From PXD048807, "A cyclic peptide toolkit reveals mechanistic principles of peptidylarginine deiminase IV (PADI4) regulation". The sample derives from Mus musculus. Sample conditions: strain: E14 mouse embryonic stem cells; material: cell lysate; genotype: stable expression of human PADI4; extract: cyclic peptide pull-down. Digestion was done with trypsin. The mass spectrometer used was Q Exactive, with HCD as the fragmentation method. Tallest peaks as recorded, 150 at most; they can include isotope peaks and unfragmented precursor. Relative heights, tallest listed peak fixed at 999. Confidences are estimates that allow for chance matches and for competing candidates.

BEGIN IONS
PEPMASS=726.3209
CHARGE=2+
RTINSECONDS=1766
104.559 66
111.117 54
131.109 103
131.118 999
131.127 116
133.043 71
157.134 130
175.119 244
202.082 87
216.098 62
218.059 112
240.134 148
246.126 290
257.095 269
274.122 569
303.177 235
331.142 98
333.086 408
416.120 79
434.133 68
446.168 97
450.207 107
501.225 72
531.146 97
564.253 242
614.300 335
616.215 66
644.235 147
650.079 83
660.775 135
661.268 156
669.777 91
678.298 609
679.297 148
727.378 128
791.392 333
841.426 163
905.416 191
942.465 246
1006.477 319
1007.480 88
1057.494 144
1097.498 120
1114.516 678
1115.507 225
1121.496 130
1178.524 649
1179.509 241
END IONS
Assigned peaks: 133.04 -> imm C(cam), 175.12 -> y1, 216.10 -> int(TN), 218.06 -> int(C(cam)G), 246.13 -> a2, 274.12 -> b2, 303.18 -> y2, 331.14 -> b3, 333.09 -> int(C(cam)GD), 434.13 -> int(C(cam)GDT), 446.17 -> b4, 450.21 -> y3, 564.25 -> y4, 614.30 -> y5-CH4SO, 644.24 -> b6-NH3, 660.78 -> y11-H2O++, 661.27 -> b6, 669.78 -> y11++, 678.30 -> y5, 679.30 -> y5 iso1, 727.38 -> y6-CH4SO, 791.39 -> y6, 841.43 -> y7-CH4SO, 905.42 -> y7, 1006.48 -> y8, 1007.48 -> y8 iso1, 1057.49 -> y9-CH4SO, 1114.52 -> y10-CH4SO, 1121.50 -> y9, 1178.52 -> y10
Hits: {"LC(cam)GDTNLNNM(ox)QR": 0.99}
Modifications: carbamidomethylation on C2 and oxidation on M10; Formula: C55H94N20O22S2; Monoisotopic mass: 1450.6293 Da; Mass error: -1.4 ppm; Intensity explained: 69%; Bonds covered: 11 of 11; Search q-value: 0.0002; Organism: Mus musculus; Precursor neutral mass: 1450.627 Da